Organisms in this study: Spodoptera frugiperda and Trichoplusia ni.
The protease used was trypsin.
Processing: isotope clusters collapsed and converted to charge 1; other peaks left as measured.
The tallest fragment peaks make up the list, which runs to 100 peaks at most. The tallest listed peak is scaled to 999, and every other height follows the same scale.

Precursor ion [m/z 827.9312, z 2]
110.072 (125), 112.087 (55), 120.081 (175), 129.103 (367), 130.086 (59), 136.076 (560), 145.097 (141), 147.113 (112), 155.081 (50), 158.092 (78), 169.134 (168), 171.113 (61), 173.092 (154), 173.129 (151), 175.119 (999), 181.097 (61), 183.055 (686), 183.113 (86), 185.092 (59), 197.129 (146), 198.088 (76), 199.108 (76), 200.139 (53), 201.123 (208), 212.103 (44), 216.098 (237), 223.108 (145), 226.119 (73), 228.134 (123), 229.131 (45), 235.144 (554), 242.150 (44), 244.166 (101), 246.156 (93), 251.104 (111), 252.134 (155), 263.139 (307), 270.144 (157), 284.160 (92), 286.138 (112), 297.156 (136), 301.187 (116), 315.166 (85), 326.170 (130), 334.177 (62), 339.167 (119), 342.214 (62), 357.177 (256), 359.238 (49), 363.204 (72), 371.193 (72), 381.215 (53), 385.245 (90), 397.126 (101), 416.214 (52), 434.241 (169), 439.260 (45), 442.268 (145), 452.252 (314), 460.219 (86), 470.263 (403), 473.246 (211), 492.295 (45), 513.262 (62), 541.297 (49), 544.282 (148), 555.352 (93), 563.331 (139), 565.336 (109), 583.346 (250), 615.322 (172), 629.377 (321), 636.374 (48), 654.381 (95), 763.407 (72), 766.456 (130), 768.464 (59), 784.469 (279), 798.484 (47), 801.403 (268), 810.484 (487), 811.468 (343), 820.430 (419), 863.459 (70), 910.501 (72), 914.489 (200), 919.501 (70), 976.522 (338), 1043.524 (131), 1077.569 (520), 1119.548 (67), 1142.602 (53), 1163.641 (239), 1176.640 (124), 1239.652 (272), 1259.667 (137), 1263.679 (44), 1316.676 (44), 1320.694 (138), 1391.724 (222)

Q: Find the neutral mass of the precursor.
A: Subtract 1.00728 from the m/z and multiply the result by 2: 1653.848 Da.

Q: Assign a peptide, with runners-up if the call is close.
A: VTTNPVELWAAPNSR [99%]

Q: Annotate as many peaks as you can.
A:
112.087	Imm-R-NH3
158.092	y1-NH3+
173.129	a2+
175.119	y1+
183.113	b2-H2O+
201.123	b2+
284.160	b3-H2O+
416.214	b4+
473.246	y4+
513.262	b5+
544.282	y5+
615.322	y6+
801.403	y7+
914.489	y8+
1043.524	y9+
1142.602	y10+
1239.652	y11+

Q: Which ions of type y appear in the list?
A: y1, y4, y5, y6, y7, y8, y9, y10 and y11.